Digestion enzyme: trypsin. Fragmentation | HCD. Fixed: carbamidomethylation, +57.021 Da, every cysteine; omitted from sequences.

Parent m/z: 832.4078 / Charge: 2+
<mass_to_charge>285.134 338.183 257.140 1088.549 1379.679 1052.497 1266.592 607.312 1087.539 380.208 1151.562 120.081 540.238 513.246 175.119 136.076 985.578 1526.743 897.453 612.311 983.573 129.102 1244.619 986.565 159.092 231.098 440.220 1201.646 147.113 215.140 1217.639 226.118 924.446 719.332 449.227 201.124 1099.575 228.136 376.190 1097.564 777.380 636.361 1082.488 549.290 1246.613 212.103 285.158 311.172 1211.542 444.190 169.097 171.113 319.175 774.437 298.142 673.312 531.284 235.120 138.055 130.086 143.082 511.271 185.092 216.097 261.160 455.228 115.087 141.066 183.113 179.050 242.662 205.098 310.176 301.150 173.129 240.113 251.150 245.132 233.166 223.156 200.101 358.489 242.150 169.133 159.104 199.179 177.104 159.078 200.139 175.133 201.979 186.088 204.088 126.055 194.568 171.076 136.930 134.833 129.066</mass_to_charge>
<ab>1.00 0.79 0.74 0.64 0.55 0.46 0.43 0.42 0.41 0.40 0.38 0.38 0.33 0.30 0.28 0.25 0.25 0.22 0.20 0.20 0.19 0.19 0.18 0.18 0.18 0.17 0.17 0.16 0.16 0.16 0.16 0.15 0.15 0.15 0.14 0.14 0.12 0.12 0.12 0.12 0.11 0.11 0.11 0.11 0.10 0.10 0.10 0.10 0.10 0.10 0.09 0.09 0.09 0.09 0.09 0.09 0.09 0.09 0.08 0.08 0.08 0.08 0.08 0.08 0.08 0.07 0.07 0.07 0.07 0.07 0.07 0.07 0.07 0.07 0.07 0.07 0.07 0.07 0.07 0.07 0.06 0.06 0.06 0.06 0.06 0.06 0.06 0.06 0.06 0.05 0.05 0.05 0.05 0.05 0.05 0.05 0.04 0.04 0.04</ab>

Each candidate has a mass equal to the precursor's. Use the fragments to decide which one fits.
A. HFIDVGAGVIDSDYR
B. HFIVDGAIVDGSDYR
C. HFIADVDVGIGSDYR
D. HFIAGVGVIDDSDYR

Best fit: A
Matched b and y fragment ions: 12 for A, 10 for B, 9 for C and 7 for D.

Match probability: 0.99
Matched peaks:
285.13	b2
338.18	y2
257.14	a2
1379.68	y13
1052.50	y10
1266.59	y12
380.21	b3-H2O
1151.56	y11
120.08	F immonium
540.24	y4
513.25	b4
175.12	y1
136.08	Y immonium
1526.74	y14
612.31	b5
924.45	y8
228.14	internal VGA
261.16	internal FI
233.17	internal FI-CO
186.09	internal GAG
129.07	internal GA